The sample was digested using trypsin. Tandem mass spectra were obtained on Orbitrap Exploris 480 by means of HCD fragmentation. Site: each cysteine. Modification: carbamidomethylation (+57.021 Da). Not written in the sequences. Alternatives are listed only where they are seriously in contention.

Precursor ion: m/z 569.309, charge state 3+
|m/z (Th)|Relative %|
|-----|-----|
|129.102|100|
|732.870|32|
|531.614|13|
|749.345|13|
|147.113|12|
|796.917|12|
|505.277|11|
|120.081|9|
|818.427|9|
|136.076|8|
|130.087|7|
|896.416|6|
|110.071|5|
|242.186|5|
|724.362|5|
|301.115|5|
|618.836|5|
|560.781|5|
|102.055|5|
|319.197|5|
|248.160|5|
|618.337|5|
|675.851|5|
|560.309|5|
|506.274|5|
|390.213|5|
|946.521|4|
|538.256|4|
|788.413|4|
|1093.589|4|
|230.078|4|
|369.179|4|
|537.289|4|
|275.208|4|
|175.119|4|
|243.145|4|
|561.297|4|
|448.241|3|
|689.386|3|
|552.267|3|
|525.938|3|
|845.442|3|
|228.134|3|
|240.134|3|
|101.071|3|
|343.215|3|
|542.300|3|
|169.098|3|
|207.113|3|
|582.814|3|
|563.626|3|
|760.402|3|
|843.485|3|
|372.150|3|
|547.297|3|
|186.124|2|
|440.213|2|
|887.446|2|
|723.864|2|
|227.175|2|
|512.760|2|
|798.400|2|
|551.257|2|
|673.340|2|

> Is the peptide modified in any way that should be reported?
No modifications to list.

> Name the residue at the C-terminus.
Lysine [K].

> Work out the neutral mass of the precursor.
Multiplying (m/z − 1.00728) by 3 gives a neutral mass of 1704.905 Da.

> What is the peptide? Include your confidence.
IKNDAAFKEQIEATK
Estimated probability: 99%
Other candidates: none

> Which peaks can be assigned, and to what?
147.11 → y1
248.16 → y2
319.20 → y3
448.24 → y4
689.39 → y6
818.43 → y7
946.52 → y8
1093.59 → y9
547.30 → y9++
582.81 → y10++
618.34 → y11++
675.85 → y12++
732.87 → y13++
796.92 → y14++
531.61 → y14+++
242.19 → b2
542.30 → b5
760.40 → b7
129.10 → y1-H2O
130.09 → y1-NH3
723.86 → y13-H2O++
724.36 → y13-NH3++
788.41 → y14-NH3++
301.12 → int. NDA
372.15 → int. NDAA
101.07 → Q immonium
102.06 → E immonium
120.08 → F immonium
618.84 → y11++ isotope